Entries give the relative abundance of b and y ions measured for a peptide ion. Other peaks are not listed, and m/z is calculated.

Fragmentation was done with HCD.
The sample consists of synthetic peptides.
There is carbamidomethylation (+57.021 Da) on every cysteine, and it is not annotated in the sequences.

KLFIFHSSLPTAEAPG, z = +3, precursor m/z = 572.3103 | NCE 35
Peak: 173.092 / 100 [y2+]; Peak: 242.186 / 1 [b2+]; Peak: 244.129 / 5 [y3+]; Peak: 480.769 / 1 [b8++]; Peak: 537.311 / 3 [b9++]; Peak: 585.837 / 2 [b10++]; Peak: 636.361 / 3 [b11++]; Peak: 671.880 / 3 [b12++];
Peak: 736.401 / 2 [b13++]; Peak: 1073.614 / 4 [b9+]

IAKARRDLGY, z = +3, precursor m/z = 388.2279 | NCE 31
Peak: 182.081 / 3 [y1+]; Peak: 185.128 / 1 [b2+]; Peak: 239.103 / 2 [y2+]; Peak: 406.248 / 2 [b7++]; Peak: 425.730 / 2 [y7++]; Peak: 489.778 / 21 [y8++]; Peak: 491.301 / 1 [b9++]; Peak: 525.296 / 100 [y9++]

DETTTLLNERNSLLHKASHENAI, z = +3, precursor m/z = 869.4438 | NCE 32
Peak: 132.102 / 4 [y1+]; Peak: 203.139 / 5 [y2+]; Peak: 245.077 / 100 [b2+]; Peak: 317.182 / 4 [y3+]; Peak: 346.124 / 25 [b3+]; Peak: 503.757 / 8 [y9++]; Peak: 560.299 / 3 [y10++]; Peak: 583.283 / 13 [y5+];
Peak: 644.312 / 3 [b11++]; Peak: 661.304 / 5 [b6+]; Peak: 670.315 / 11 [y6+]; Peak: 741.353 / 17 [y7+]; Peak: 744.370 / 5 [b13++]; Peak: 795.429 / 3 [y14++]; Peak: 859.950 / 3 [y15++]; Peak: 869.448 / 75 [y8+];
Peak: 916.972 / 16 [y16++]; Peak: 933.489 / 8 [b16++]; Peak: 973.514 / 25 [y17++]; Peak: 1006.506 / 20 [y9+]; Peak: 1030.056 / 29 [y18++]; Peak: 1080.580 / 32 [y19++]; Peak: 1119.591 / 5 [y10+]; Peak: 1131.104 / 19 [y20++];
Peak: 1145.575 / 6 [b20++]; Peak: 1181.627 / 17 [y21++]; Peak: 1202.596 / 3 [b21++]

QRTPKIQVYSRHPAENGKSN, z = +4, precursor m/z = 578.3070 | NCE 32
Peak: 133.061 / 71 [y1+]; Peak: 220.093 / 57 [y2+]; Peak: 242.154 / 14 [b6+++]; Peak: 285.167 / 14 [b2+]; Peak: 306.185 / 14 [b5++]; Peak: 362.727 / 50 [b6++]; Peak: 386.215 / 14 [b3+]; Peak: 405.209 / 7 [y4+];
Peak: 408.696 / 50 [y8++]; Peak: 426.756 / 21 [b7++]; Peak: 476.290 / 14 [b8++]; Peak: 483.267 / 7 [b4+]; Peak: 498.948 / 14 [b12+++]; Peak: 529.594 / 21 [y14+++]; Peak: 531.299 / 7 [b13+++]; Peak: 554.978 / 29 [b14+++];
Peak: 567.289 / 43 [y15+++]; Peak: 597.992 / 29 [b15+++]; Peak: 598.792 / 29 [y11++]; Peak: 611.362 / 100 [b5+]; Peak: 636.006 / 29 [b16+++]; Peak: 648.295 / 14 [y6+]; Peak: 655.013 / 50 [b17+++]; Peak: 679.389 / 29 [b11++];
Peak: 680.324 / 86 [y12++]; Peak: 697.712 / 79 [b18+++]; Peak: 719.332 / 14 [y7+]; Peak: 724.446 / 21 [b6+]; Peak: 726.722 / 36 [b19+++]; Peak: 729.858 / 79 [y13++]; Peak: 747.918 / 64 [b12++]; Peak: 793.887 / 43 [y14++];
Peak: 816.385 / 14 [y8+]; Peak: 831.963 / 7 [b14++]; Peak: 850.429 / 7 [y15++]; Peak: 896.484 / 7 [b15++]; Peak: 982.016 / 14 [b17++]

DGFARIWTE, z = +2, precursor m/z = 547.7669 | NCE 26
Peak: 148.060 / 63 [y1+]; Peak: 173.056 / 7 [b2+]; Peak: 249.108 / 100 [y2+]; Peak: 320.124 / 9 [b3+]; Peak: 391.161 / 4 [b4+]; Peak: 423.716 / 11 [b7++]; Peak: 435.187 / 14 [y3+]; Peak: 461.743 / 14 [y7++];
Peak: 474.240 / 29 [b8++]; Peak: 490.253 / 2 [y8++]; Peak: 547.262 / 29 [b5+]; Peak: 548.271 / 37 [y4+]; Peak: 660.346 / 34 [b6+]; Peak: 704.373 / 17 [y5+]; Peak: 775.410 / 41 [y6+]; Peak: 846.426 / 83 [b7+];
Peak: 922.478 / 12 [y7+]; Peak: 947.473 / 44 [b8+]; Peak: 979.500 / 3 [y8+]

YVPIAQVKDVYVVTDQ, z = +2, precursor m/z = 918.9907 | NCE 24
Peak: 147.076 / 45 [y1+]; Peak: 262.103 / 50 [y2+]; Peak: 263.139 / 17 [b2+]; Peak: 360.192 / 4 [b3+]; Peak: 363.151 / 88 [y3+]; Peak: 462.219 / 59 [y4+]; Peak: 473.276 / 4 [b4+]; Peak: 507.785 / 2 [b9++];
Peak: 544.313 / 7 [b5+]; Peak: 557.319 / 18 [b10++]; Peak: 561.288 / 15 [y5+]; Peak: 638.850 / 13 [b11++]; Peak: 672.372 / 10 [b6+]; Peak: 688.385 / 27 [b12++]; Peak: 724.351 / 10 [y6+]; Peak: 737.919 / 16 [b13++];
Peak: 739.398 / 2 [y13++]; Peak: 771.440 / 18 [b7+]; Peak: 787.925 / 100 [y14++]; Peak: 788.443 / 51 [b14++]; Peak: 823.420 / 1 [y7+]; Peak: 837.459 / 3 [y15++]; Peak: 845.956 / 7 [b15++]; Peak: 899.535 / 2 [b8+];
Peak: 1014.562 / 14 [b9+]; Peak: 1066.542 / 10 [y9+]; Peak: 1113.630 / 47 [b10+]; Peak: 1165.610 / 6 [y10+]; Peak: 1276.694 / 22 [b11+]; Peak: 1293.668 / 7 [y11+]; Peak: 1364.706 / 10 [y12+]; Peak: 1375.762 / 40 [b12+];
Peak: 1474.830 / 47 [b13+]; Peak: 1477.790 / 2 [y13+]; Peak: 1574.842 / 13 [y14+]; Peak: 1575.878 / 13 [b14+]; Peak: 1690.905 / 6 [b15+]

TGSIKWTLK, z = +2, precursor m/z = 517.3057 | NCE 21
Peak: 147.113 / 100 [y1+]; Peak: 159.076 / 9 [b2+]; Peak: 246.108 / 32 [b3+]; Peak: 260.197 / 20 [y2+]; Peak: 359.193 / 23 [b4+]; Peak: 361.245 / 19 [y3+]; Peak: 438.271 / 83 [y7++]; Peak: 466.782 / 35 [y8++];
Peak: 487.287 / 7 [b5+]; Peak: 547.324 / 35 [y4+]; Peak: 675.419 / 94 [y5+]; Peak: 774.414 / 23 [b7+]; Peak: 788.503 / 18 [y6+]; Peak: 875.535 / 19 [y7+]; Peak: 887.499 / 94 [b8+]

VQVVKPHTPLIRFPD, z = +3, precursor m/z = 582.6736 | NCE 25
Peak: 228.134 / 73 [b2+]; Peak: 327.203 / 19 [b3+]; Peak: 394.742 / 4 [b7++]; Peak: 426.271 / 3 [b4+]; Peak: 429.248 / 84 [y7++]; Peak: 445.266 / 25 [b8++]; Peak: 479.771 / 12 [y8++]; Peak: 534.267 / 26 [y4+];
Peak: 548.301 / 5 [y9++]; Peak: 550.335 / 16 [b10++]; Peak: 596.827 / 20 [y10++]; Peak: 606.877 / 4 [b11++]; Peak: 647.351 / 27 [y5+]; Peak: 660.875 / 21 [y11++]; Peak: 710.409 / 32 [y12++]; Peak: 759.943 / 100 [y13++];
Peak: 760.435 / 70 [y6+]; Peak: 788.478 / 7 [b7+]; Peak: 823.972 / 10 [y14++]; Peak: 857.488 / 50 [y7+]; Peak: 889.525 / 28 [b8+]; Peak: 958.536 / 4 [y8+]; Peak: 1192.647 / 8 [y10+]

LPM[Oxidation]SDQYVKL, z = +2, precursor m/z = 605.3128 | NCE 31
Peak: 132.102 / 4 [y1+]; Peak: 211.144 / 4 [b2+]; Peak: 260.197 / 53 [y2+]; Peak: 359.265 / 5 [y3+]; Peak: 522.329 / 3 [y4+]; Peak: 539.766 / 5 [b9++]; Peak: 548.771 / 100 [y9++]; Peak: 560.238 / 4 [b5+];
Peak: 650.387 / 4 [y5+]; Peak: 688.297 / 14 [b6+]; Peak: 851.360 / 14 [b7+]; Peak: 852.446 / 14 [y7+]; Peak: 950.429 / 10 [b8+]; Peak: 999.482 / 15 [y8+]; Peak: 1096.534 / 6 [y9+]

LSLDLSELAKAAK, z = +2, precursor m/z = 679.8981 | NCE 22
Peak: 147.113 / 23 [y1+]; Peak: 201.123 / 22 [b2+]; Peak: 218.150 / 12 [y2+]; Peak: 289.187 / 30 [y3+]; Peak: 417.282 / 14 [y4+]; Peak: 429.234 / 45 [b4+]; Peak: 488.319 / 20 [y5+]; Peak: 523.298 / 28 [y10++];
Peak: 542.318 / 14 [b5+]; Peak: 579.840 / 92 [y11++]; Peak: 601.403 / 7 [y6+]; Peak: 623.356 / 67 [y12++]; Peak: 730.446 / 26 [y7+]; Peak: 758.393 / 12 [b7+]; Peak: 817.478 / 100 [y8+]; Peak: 930.562 / 42 [y9+];
Peak: 942.514 / 13 [b9+]; Peak: 1045.589 / 51 [y10+]; Peak: 1070.609 / 11 [b10+]; Peak: 1141.646 / 7 [b11+]; Peak: 1158.673 / 17 [y11+]; Peak: 1212.683 / 22 [b12+]; Peak: 1245.705 / 5 [y12+]

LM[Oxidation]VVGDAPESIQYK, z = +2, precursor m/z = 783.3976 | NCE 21
Peak: 147.113 / 4 [y1+]; Peak: 261.127 / 73 [b2+]; Peak: 310.176 / 10 [y2+]; Peak: 360.195 / 69 [b3+]; Peak: 438.235 / 17 [y3+]; Peak: 459.264 / 54 [b4+]; Peak: 516.285 / 8 [b5+]; Peak: 551.319 / 4 [y4+];
Peak: 603.804 / 1 [y11++]; Peak: 631.312 / 17 [b6+]; Peak: 638.351 / 10 [y5+]; Peak: 653.338 / 7 [y12++]; Peak: 702.349 / 33 [b7+]; Peak: 726.856 / 10 [y13++]; Peak: 864.446 / 68 [y7+]; Peak: 928.444 / 3 [b9+];
Peak: 935.483 / 31 [y8+]; Peak: 1050.510 / 20 [y9+]; Peak: 1107.532 / 100 [y10+]; Peak: 1128.561 / 7 [b11+]; Peak: 1206.600 / 53 [y11+]; Peak: 1256.619 / 5 [b12+]; Peak: 1305.668 / 45 [y12+]; Peak: 1419.682 / 2 [b13+]